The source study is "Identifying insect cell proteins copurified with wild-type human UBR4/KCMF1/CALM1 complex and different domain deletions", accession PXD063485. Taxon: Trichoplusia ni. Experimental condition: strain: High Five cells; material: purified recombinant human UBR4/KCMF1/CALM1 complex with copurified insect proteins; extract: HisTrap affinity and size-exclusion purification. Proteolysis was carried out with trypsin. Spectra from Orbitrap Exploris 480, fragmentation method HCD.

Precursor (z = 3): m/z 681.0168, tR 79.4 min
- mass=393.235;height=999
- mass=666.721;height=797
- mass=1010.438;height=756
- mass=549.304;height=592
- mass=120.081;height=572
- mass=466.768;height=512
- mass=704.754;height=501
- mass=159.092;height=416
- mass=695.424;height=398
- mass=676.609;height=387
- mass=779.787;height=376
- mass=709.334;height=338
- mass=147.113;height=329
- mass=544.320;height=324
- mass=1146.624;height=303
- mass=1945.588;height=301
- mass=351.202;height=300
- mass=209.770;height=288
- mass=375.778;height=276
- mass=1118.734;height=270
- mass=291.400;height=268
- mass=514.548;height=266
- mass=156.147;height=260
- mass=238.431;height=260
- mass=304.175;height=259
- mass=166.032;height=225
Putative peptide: (+57.02)-TKRTIQFVDWC(+57.02)PTGFK [0.50] / TK(+57.02)RTIQFVDWC(+57.02)PTGFK [0.10]
Positional isomers that this scan does not fully resolve.
Observed mass: 2040.029 Da
Interpreted peaks for the leading candidate:
120.081,Imm-F
147.113,y1
159.092,Imm-W
351.202,y3
393.235,b6^2+
466.768,b7^2+
544.320,b4
549.304,y5
709.334,y6
1010.438,y8
1146.624,b9